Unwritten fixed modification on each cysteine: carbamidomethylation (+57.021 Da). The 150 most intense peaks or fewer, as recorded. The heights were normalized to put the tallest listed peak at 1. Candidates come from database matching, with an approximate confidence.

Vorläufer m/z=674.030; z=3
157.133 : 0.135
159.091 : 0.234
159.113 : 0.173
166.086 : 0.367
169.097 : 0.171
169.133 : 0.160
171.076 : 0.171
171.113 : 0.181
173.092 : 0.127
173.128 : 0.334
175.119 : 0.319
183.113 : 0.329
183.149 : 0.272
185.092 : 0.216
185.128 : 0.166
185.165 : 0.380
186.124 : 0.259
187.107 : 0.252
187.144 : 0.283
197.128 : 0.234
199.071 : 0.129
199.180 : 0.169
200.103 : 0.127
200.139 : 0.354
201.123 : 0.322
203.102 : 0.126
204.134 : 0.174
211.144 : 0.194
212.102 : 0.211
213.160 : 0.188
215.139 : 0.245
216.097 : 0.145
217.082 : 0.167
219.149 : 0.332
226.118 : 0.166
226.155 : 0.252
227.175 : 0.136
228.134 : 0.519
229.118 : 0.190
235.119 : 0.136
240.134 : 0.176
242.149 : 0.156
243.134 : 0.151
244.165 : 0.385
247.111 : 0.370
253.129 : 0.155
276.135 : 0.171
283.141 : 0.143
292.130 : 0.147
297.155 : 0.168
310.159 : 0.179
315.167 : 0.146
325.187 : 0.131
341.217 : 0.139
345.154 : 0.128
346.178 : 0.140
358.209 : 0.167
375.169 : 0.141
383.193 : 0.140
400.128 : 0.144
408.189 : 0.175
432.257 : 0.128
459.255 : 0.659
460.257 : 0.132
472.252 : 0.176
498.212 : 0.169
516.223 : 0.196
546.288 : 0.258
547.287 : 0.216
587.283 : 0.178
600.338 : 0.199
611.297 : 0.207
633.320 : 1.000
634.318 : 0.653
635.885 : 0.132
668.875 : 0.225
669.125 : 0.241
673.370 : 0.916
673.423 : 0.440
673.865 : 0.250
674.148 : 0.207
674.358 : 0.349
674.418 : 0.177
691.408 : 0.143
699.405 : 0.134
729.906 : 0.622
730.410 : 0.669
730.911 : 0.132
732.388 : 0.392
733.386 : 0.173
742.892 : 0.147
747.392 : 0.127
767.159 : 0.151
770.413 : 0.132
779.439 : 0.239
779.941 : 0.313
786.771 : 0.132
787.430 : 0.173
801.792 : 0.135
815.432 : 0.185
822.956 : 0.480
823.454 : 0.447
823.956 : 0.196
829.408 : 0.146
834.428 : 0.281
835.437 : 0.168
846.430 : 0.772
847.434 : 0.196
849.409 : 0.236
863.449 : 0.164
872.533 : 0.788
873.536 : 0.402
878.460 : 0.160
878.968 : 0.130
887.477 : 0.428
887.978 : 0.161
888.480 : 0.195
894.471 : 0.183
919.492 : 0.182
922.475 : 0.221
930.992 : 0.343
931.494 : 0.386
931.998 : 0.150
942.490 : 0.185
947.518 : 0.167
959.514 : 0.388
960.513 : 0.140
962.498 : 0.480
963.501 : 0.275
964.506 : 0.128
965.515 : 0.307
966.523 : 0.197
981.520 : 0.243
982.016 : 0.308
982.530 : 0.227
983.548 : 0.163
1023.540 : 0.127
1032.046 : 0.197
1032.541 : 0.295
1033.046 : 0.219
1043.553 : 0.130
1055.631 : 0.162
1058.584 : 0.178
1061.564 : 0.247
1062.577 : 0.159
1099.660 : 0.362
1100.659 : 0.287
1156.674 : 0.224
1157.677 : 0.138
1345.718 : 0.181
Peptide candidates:
1. VFGPVADYLVINVSSPNTK (confidence 99%)
Modifications: none; Matched intensity: 24%; From protein: Dihydroorotate dehydrogenase (quinone), mitochondrial (Dhod, P32748); Residues the ladder does not order: V1-F2, G3-Y8, P16-K19
Peak assignments: 459.255 (y4) | 546.288 (y5) | 633.320 (y6) | 732.388 (y7) | 846.430 (y8) | 959.514 (y9) | 1058.584 (y10) | 887.477 (y17^2+) | 849.409 (b8) | 962.498 (b9) | 1061.564 (b10) | 173.092 (y3-17^2+) | 829.408 (y8-17) | 942.490 (y9-17) | 878.460 (y17-18^2+) | 1043.553 (b10-18) | 219.149 (a2) | 325.187 (int. GPVA) | 383.193 (int. PVAD) | 460.257 (y4 M+1) | 634.318 (y6 M+1) | 733.386 (y7 M+1) | 847.434 (y8 M+1) | 878.968 (y17-18^2+ M+1) | 887.978 (y17^2+ M+1) | 888.480 (y17^2+ M+2) | 960.513 (y9 M+1) | 963.501 (b9 M+1) | 964.506 (b9 M+2) | 1062.577 (b10 M+1)

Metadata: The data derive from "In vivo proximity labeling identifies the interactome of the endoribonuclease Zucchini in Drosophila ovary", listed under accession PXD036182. organism=Drosophila melanogaster. Enzymatic digestion was performed using trypsin. Recorded with HCD fragmentation (instrument: Orbitrap Eclipse).